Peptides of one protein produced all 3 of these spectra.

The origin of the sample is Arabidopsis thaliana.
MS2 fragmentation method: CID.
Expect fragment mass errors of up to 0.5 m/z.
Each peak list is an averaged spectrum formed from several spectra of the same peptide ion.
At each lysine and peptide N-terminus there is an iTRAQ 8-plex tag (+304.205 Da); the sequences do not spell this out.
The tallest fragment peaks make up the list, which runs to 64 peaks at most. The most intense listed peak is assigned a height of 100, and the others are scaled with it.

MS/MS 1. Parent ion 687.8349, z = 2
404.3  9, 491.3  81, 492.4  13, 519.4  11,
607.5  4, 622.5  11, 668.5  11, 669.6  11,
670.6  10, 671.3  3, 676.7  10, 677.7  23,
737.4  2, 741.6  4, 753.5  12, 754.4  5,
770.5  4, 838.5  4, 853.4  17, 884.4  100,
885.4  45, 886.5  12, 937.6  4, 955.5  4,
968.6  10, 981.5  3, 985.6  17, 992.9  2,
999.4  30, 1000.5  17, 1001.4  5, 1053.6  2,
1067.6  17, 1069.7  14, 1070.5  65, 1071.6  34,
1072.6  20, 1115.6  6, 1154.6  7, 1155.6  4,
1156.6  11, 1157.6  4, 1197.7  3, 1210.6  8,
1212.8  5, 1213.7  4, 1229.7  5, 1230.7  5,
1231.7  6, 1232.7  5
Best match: ADMFSESQR
How sure: high, 99%
Peak assignments: 519.4 [y4], 753.5 [y6], 884.4 [y7], 999.4 [y8], 491.3 [b2], 622.5 [b3], 985.6 [b6], 981.5 [y8-H2O], 838.5 [b5-H2O], 492.4 [b2 isotope], 754.4 [y6 isotope], 885.4 [y7 isotope], 1000.5 [y8 isotope]

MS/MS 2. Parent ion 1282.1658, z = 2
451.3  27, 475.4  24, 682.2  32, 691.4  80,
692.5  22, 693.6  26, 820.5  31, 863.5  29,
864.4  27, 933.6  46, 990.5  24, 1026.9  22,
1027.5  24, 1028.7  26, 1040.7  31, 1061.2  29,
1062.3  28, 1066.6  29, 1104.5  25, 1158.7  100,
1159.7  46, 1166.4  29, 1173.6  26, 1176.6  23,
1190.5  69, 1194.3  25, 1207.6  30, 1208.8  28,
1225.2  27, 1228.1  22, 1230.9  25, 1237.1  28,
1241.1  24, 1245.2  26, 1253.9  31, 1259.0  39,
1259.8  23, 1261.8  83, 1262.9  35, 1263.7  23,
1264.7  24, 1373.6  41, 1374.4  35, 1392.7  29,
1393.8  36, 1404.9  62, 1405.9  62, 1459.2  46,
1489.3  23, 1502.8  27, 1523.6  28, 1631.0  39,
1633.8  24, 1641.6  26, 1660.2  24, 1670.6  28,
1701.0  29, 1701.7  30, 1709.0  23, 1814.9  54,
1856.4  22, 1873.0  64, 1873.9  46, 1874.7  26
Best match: GLTDELGAEAMMFEALEK
How sure: high, 99%
Peak assignments: 451.3 [y1], 693.6 [y3], 1040.7 [y6], 1373.6 [y9], 1502.8 [y10], 1631.0 [y12], 1873.0 [y14], 475.4 [b2], 691.4 [b4], 820.5 [b5], 933.6 [b6], 990.5 [b7], 1190.5 [b9], 1261.8 [b10], 1392.7 [b11], 1523.6 [b12], 863.5 [y13-H2O^2+], 692.5 [b4 isotope], 1262.9 [b10 isotope], 1374.4 [y9 isotope], 1873.9 [y14 isotope]

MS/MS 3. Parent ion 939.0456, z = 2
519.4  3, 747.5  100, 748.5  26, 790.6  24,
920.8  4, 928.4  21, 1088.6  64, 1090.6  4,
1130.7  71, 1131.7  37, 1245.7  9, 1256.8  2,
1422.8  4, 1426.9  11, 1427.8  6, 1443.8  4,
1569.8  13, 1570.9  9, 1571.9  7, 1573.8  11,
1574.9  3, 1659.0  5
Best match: ITLDPEDPAAVK
How sure: high, 99%
Peak assignments: 1130.7 [y8], 1245.7 [y9], 519.4 [b2], 747.5 [b4], 1088.6 [b7], 1256.8 [b9], 1426.9 [b11], 748.5 [b4 isotope], 1131.7 [y8 isotope], 1427.8 [b11 isotope]

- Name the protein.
  Probable ATP synthase 24 kDa subunit, mitochondrial (At2g21870, Q9SJ12).

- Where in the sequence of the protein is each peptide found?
  ITLDPEDPAAVK (70-81), ADMFSESQR (94-102), GLTDELGAEAMMFEALEK (132-149).

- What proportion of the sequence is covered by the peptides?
  In residues: 39 of 240, or 16%.